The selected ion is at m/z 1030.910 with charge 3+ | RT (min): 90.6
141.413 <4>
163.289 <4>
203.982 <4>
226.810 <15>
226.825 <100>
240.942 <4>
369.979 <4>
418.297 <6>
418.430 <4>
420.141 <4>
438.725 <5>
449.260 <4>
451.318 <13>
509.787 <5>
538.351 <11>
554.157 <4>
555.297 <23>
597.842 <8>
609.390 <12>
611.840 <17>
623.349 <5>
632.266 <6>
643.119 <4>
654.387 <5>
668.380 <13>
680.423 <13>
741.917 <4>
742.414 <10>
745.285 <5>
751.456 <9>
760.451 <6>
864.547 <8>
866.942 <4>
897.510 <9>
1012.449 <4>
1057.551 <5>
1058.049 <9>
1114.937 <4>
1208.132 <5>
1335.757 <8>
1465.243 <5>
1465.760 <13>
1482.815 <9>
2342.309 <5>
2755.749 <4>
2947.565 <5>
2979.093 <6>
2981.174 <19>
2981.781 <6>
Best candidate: [TMTpro]-LLNDHPDLLFPQAYGDIIAAASK[TMTpro] - very strong
Formula: C130[13C]14H226N30[15N]4O40 | Calculated mass: 3089.7047 Da | Matched intensity: 40% | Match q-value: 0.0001 | Observed mass: 3089.708 Da
Fragment matches: [(418.297, "b1"), (449.260, "b5++"), (451.318, "y1"), (538.351, "y2"), (555.297, "b7++"), (609.390, "y3"), (611.840, "b8++"), (632.266, "int. PQAYGD"), (668.380, "b9++"), (680.423, "y4"), (741.917, "b10++"), (751.456, "y5"), (760.451, "b4"), (864.547, "y6"), (897.510, "b5"), (1057.551, "b16++"), (1058.049, "b16++ 13C"), (1335.757, "b9"), (1482.815, "b10")]

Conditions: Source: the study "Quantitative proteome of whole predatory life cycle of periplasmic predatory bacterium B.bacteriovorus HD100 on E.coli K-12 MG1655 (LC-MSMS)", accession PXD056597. The sample was taken from Bdellovibrio bacteriovorus HD100. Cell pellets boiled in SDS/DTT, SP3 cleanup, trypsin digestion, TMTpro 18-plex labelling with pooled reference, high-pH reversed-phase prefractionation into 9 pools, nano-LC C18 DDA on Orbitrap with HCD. Sample details: strain: HD100 and K-12 MG1655; material: cell pellet; genotype: wild type; medium: Ca/HEPES buffer. Digested with trypsin. Run on Orbitrap Fusion Lumos.